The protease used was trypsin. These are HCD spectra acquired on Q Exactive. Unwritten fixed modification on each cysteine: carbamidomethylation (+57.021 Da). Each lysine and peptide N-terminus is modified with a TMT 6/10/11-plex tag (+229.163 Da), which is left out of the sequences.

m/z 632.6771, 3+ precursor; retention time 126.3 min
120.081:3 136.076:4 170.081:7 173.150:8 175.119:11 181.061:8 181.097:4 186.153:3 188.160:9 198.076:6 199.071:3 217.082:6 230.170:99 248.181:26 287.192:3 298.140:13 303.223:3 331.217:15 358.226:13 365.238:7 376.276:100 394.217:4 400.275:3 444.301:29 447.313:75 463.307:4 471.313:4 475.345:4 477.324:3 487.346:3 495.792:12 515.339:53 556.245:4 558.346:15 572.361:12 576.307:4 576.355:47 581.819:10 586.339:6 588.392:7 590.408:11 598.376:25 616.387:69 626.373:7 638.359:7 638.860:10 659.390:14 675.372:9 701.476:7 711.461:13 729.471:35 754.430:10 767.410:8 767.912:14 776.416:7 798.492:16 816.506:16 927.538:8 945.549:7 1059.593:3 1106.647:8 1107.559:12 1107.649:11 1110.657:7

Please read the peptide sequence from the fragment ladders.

Since the precursor at m/z 632.6771 has charge 3+, its neutral mass is 1895.009 Da.

y ladder, read from the C-terminal end, beginning with water plus a proton (19.018):
y1 376.276: +357.258 = K(+229.16)
y2 447.313: +71.037 = A
y3 576.355: +129.042 = E
Last y ion to MH+: 1319.66 = a stretch of undetermined residues

b series, N-terminal end first, starting from the mass of a proton (1.007):
b1 331.217: +330.210 = T with the terminal +229.16
b2 444.301: +113.084 = L/I
b3 515.339: +71.038 = A
b4 616.387: +101.048 = T
b5 729.471: +113.084 = L/I
b6 816.506: +87.035 = S
b7 945.549: +129.043 = E
b8 1059.593: +114.044 = N

Given the precursor mass, the b ion at 1059.593 and the y ion at 576.355 break bonds that are 261.08 apart: maybe C(+57.02) + T, or M(+15.99) + N; order not shown

Together the steps give TLATLSEN[261.08 Da]EAK, with each open stretch written as its mass. Mass does not tell L from I, so L stands for either.

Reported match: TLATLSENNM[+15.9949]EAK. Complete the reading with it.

- NM[+15.9949]: calculated 261.078, observed 261.08
Total: 1895.008 Da calculated, 1895.009 Da from the precursor.

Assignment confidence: very high, 99%
Assigned peaks: internal SE-H2O 199.071, internal SE 217.082, whole tag 230.170, a1 303.223, b1 331.217, y1 376.276, b2 444.301, y2 447.313, a3 487.346, b3 515.339, y3-H2O 558.346, y3 576.355, a4 588.392, b4-H2O 598.376, b4 616.387, y4-CH4SO 659.390, a5 701.476, b5-H2O 711.461, b5 729.471, b6-H2O 798.492, b6 816.506, b7-H2O 927.538, b7 945.549, b8 1059.593